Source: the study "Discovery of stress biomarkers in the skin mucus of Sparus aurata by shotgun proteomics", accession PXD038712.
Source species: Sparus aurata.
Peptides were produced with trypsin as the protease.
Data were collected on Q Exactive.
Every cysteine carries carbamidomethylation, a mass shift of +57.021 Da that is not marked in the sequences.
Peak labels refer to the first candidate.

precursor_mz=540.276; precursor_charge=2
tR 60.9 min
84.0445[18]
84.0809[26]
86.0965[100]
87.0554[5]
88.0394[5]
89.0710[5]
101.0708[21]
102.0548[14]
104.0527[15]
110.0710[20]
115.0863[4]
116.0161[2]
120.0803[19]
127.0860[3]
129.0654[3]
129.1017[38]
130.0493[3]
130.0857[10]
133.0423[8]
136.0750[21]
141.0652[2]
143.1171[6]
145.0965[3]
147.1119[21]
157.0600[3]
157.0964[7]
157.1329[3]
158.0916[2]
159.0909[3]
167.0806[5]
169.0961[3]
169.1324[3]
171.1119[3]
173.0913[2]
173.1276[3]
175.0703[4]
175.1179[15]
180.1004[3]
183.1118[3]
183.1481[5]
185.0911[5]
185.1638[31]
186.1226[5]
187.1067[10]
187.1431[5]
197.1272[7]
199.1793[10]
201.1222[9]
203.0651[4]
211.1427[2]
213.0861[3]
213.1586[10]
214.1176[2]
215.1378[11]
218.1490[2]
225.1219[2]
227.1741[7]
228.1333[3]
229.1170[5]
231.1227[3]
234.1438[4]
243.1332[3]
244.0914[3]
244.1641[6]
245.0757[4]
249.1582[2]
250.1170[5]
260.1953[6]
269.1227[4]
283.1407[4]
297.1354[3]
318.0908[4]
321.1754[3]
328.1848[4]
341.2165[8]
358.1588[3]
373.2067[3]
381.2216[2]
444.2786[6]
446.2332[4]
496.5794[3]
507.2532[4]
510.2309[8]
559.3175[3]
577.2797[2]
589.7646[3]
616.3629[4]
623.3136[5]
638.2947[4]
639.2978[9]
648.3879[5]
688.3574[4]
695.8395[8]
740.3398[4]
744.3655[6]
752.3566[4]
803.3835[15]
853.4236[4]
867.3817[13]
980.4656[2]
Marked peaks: 175.1179 is y1 +R, 510.2309 is y4 +TM(+15.99)S, 623.3136 is y5 +L, 752.3566 is y6 +E, 867.3817 is y7 +D, 980.4656 is y8 +L, 213.1586 is b2 +VL, 328.1848 is b3 +D, 158.0916 is y1-NH3, 446.2332 is y4-CH4SO, 559.3175 is y5-CH4SO, 688.3574 is y6-CH4SO, 803.3835 is y7-CH4SO, 185.1638 is a2, 358.1588 is int. LDE, 84.0445 is E-H2O immonium, 86.0965 is L/I immonium, 88.0394 is D immonium, 102.0548 is E immonium, 104.0527 is M immonium
Peptide: VLDELTM(+15.99)SR
Match confidence: almost certain, 99%
Monoisotopic mass: 1078.5329 Da | Share of listed intensity explained: 36% | Bonds covered: 6 of 8 | Protein: Keratin, type I cytoskeletal 13-like (LOC115575999, A0A671WEC4) | Neutral mass: 1078.537 Da | Residues whose order the peaks leave open: T6-S8